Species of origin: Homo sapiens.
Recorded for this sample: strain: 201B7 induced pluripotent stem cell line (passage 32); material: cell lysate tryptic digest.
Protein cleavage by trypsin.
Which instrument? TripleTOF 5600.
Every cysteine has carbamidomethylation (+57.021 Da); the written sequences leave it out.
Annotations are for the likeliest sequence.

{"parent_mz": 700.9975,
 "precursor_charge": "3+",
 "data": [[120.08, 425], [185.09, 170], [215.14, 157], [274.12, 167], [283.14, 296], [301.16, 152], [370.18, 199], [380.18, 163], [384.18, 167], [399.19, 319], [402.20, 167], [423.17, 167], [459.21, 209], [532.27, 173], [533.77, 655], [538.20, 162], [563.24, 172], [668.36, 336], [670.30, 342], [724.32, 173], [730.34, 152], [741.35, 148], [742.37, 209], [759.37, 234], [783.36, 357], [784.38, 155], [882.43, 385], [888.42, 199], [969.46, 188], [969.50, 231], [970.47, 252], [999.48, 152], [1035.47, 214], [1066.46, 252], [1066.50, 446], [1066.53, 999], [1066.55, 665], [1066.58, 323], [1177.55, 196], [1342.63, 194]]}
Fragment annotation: immonium F (120.08), internal-PS (185.09), b3-H2O (283.14), b4-H2O (384.18), b4 (402.20), internal-YCV (423.17), y9²⁺ (533.77), internal-VDYC (538.20), b8-H2O (670.30), b9-H2O (741.35), b9 (759.37), y6 (783.36), y14-H2O²⁺ (784.38), y7 (882.43), b10-H2O (888.42), y8 (969.46), b11 (1035.47), y9 (1066.53), y10-H2O (1177.55), y11 (1342.63)
Peptide call: NSVTGGTAAFEPSVDYCVVK
Confidence in the match: good
Other candidates: none close
Modified residues: only the fixed ones
Chemical formula: C91H141N23O32S
Calculated mass: 2099.9834 Da
Error: -6.0 ppm
Share of listed intensity explained: 54%
Bond coverage: 6 of 19
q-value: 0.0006
From protein: Multifunctional protein CAD (CAD, P27708)
Species: Homo sapiens
Residues whose order the peaks leave open: N1-T4, G5-A9, F10-E11, D15-K20